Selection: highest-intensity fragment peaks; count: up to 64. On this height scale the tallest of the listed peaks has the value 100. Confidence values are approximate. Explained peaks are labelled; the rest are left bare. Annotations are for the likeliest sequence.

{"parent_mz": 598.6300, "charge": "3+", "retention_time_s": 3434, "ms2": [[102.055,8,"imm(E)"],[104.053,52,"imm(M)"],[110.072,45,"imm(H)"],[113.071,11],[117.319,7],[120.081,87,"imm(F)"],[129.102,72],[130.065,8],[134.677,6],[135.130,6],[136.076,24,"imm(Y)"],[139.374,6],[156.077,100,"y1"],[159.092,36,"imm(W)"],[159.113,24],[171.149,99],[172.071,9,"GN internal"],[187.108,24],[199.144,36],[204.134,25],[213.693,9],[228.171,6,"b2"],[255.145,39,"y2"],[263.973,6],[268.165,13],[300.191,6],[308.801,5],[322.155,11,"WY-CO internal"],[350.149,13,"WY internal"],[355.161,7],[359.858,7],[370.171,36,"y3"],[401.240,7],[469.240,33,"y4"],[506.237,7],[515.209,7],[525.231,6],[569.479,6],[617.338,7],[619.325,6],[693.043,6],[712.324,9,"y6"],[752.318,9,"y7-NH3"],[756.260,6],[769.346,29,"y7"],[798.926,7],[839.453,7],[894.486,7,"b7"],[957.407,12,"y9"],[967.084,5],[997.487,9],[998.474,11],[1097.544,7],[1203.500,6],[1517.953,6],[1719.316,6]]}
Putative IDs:
1. VKWYLFGMGNEVDVH (very strong)
PTMs: none; Formula: C84H120N20O22S; Calculated monoisotopic mass: 1792.8607 Da; Error: +4.2 ppm; Bonds covered: 9 of 14; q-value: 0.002; From protein: Ceruloplasmin (CP, P00450); Organism: Homo sapiens; Observed mass: 1792.868 Da; Residues whose order the peaks leave open: V1-K2, W3-F6, N10-E11

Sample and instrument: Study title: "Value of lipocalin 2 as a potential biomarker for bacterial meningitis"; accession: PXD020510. Biological source: Homo sapiens. Conditions of this sample: material: cerebrospinal fluid. The proteins were cleaved with trypsin. Recorded on Q Exactive HF.